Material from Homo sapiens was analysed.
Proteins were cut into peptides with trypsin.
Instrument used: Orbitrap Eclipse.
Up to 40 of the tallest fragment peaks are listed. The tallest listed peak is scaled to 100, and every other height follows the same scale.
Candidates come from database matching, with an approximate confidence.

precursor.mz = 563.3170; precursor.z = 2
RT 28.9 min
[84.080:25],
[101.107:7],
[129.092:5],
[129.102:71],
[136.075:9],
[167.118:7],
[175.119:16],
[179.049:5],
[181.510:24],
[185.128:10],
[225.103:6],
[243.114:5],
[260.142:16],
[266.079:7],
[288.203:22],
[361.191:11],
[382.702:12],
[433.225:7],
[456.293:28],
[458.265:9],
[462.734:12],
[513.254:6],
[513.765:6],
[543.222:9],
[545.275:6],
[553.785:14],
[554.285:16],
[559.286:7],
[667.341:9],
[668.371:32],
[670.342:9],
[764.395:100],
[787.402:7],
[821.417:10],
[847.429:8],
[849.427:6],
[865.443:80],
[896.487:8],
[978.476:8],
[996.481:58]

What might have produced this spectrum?
#1 KTLDPDPAIR: 99%

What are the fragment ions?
[(84.080, "imm(K-NH3)"), (101.107, "a1"), (175.119, "y1"), (288.203, "y2"), (456.293, "y4"), (458.265, "b4"), (554.285, "y5-NH3"), (668.371, "y6"), (670.342, "b6"), (821.417, "b8-NH3"), (896.487, "y8")]
Likely co-fragmented peptide: KMTPSYEIR, charge 2, m/z 562.79; its peaks: b2 260.142, b3 361.191, b5 545.275, y5 667.341, y6 764.395, y7 865.443, y8 996.481